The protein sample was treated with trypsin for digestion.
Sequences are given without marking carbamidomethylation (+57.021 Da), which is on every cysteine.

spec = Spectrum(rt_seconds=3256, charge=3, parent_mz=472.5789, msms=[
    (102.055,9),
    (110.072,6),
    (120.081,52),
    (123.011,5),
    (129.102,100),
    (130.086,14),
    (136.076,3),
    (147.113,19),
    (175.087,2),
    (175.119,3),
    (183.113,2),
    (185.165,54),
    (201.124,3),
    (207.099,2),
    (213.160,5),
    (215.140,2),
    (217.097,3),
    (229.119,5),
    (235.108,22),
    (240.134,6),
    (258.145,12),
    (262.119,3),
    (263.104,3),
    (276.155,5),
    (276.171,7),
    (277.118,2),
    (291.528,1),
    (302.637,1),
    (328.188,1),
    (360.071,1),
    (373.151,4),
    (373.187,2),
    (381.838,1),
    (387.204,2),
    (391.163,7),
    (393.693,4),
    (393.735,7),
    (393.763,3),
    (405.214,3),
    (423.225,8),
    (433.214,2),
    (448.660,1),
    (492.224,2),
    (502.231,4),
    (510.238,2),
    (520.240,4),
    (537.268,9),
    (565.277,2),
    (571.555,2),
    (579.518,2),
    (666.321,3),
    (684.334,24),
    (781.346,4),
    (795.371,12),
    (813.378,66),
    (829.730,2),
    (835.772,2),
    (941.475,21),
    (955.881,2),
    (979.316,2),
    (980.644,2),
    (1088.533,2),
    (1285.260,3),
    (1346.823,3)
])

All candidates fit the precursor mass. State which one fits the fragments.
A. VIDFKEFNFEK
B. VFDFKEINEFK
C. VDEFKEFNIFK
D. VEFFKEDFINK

A, namely VIDFKEFNFEK. The b and y ions that match come to 10 for A, 3 for B, 1 for C and 2 for D.

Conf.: 99%
What each peak is: 147.11 (y1+); 276.16 (y2+); 423.23 (y3+); 537.27 (y4+); 684.33 (y5+); 813.38 (y6+); 941.48 (y7+); 1088.53 (y8+); 213.16 (b2+); 328.19 (b3+); 129.10 (y1-H2O+); 130.09 (y1-NH3+); 258.15 (y2-H2O+); 405.21 (y3-H2O+); 520.24 (y4-NH3+); 666.32 (y5-H2O+); 795.37 (y6-H2O+); 185.17 (a2+); 201.12 (internal ID-CO); 229.12 (internal ID); 235.11 (internal DF-CO); 262.12 (internal FN); 263.10 (internal DF); 276.17 (internal FK); 277.12 (internal EF); 373.15 (internal EFN-H2O); 391.16 (internal EFN); 102.06 (immonium E); 120.08 (immonium F)